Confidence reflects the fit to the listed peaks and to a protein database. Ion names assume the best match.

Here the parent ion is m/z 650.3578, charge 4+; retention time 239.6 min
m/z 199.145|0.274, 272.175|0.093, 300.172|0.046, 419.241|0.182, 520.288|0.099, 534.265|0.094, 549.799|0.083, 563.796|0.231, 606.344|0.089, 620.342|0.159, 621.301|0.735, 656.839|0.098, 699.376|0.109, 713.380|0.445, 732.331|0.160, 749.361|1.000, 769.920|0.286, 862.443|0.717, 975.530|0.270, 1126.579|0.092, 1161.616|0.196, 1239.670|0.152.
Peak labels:
- y3 +LMR, 419.241
- y4 +D, 534.265
- y5 +S, 621.301
- y6 +Q, 749.361
- y7 +L, 862.443
- y8 +L, 975.530
- y9 +W, 1161.616
- b2 +VV, 199.145
- y6-NH3, 732.331
- int. IW-CO, 272.175
- int. IW, 300.172
- int. PSVHV, 520.288
Possible sequences:
* VVPSVHVSKDYIIWLLQSDLMR 0.90
Mods: none; Formula: C120H192N30O32S; Monoisotopic mass: 2597.4040 Da; Mass error: -0.7 ppm; Matched intensity: 69%; From protein: Type I restriction-modification system, S subunit (hsdS, Q88DS7); Taxon: Pseudomonas putida

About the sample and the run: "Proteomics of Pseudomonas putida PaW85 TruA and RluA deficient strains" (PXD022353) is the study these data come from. Sample: Pseudomonas putida KT2440. Protease used: trypsin. Instrument for these spectra: LTQ Orbitrap XL.